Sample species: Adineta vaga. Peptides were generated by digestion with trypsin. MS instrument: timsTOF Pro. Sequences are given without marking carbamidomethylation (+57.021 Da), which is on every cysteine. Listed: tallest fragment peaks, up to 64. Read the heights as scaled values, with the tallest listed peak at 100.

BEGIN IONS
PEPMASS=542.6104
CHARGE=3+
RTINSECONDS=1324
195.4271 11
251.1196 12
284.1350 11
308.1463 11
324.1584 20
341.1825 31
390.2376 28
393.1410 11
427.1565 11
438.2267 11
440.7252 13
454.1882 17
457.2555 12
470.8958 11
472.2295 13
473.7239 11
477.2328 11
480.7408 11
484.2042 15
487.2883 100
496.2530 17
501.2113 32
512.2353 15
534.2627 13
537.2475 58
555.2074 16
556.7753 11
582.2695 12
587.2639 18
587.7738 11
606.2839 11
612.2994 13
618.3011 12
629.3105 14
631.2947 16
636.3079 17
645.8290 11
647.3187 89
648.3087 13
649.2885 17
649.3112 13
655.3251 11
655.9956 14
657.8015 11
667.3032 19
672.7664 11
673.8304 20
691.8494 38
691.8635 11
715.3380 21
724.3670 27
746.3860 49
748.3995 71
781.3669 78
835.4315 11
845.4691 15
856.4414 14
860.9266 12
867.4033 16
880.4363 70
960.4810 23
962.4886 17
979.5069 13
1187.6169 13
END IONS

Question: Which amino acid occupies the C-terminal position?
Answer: Residue: lysine (K).

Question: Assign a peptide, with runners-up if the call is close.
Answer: MIGHQVDVVCPDKK
Probability: 0.99

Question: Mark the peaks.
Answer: b5++ (284.14), y5++ (324.16), PDK internal (341.18), y3 (390.24), b8++ (440.73), y8-NH3++ (472.23), y8++ (480.74), y4 (487.29), CPDK internal (501.21), y5-H2O (629.31), y5 (647.32), b6-NH3 (649.31), b12-H2O++ (667.30), y6 (746.39), b7 (781.37), y7 (845.47), b8 (880.44), y8 (960.48), b9-NH3 (962.49), b9 (979.51), y10 (1187.62)

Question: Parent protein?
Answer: DJ-1/PfpI domain-containing protein (BJG266_LOCUS27997, A0A815B3R4, Adineta steineri), residues 28 to 41.